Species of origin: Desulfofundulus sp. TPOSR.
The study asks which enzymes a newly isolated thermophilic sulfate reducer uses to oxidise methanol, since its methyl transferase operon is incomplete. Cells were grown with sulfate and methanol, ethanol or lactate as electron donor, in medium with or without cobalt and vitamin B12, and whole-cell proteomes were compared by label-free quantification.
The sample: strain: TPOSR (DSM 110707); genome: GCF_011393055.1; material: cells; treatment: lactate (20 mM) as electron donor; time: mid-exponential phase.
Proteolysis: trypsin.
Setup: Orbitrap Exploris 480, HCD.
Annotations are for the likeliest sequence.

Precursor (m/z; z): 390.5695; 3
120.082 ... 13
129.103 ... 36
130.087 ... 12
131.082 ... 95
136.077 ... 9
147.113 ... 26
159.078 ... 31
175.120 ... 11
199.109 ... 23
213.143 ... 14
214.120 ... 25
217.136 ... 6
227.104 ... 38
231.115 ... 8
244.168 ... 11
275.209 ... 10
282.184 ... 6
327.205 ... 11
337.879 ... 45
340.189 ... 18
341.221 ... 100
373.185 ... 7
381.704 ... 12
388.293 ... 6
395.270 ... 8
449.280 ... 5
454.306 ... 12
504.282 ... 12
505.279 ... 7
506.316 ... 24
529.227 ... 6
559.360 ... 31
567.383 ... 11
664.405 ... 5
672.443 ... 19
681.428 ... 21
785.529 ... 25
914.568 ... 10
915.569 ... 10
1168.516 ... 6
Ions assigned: {"y1 +K": 147.113, "y2 +K": 275.209, "y3 +I": 388.293, "y5 +GN": 559.360, "y6 +I": 672.443, "y7 +L": 785.529, "y8 +E": 914.568, "y9^2 +P": 506.316, "y9^3": 337.879, "b2 +SA": 159.078, "y1-H2O": 129.103, "y1-NH3": 130.087, "y8-NH3^2": 449.280, "a2": 131.082, "internal-PEL": 340.189, "y8 M+1": 915.569}
Peptide matches:
#1 SAPELIGNIKK (confidence 99%)
Modifications: none | Theoretical neutral mass: 1168.6816 Da | Mass error: +4.4 ppm | Backbone bonds with an ion: 8 of 10 | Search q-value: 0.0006 | Observed mass: 1168.687 Da | Order not shown by the fragments: S1-A2, G7-N8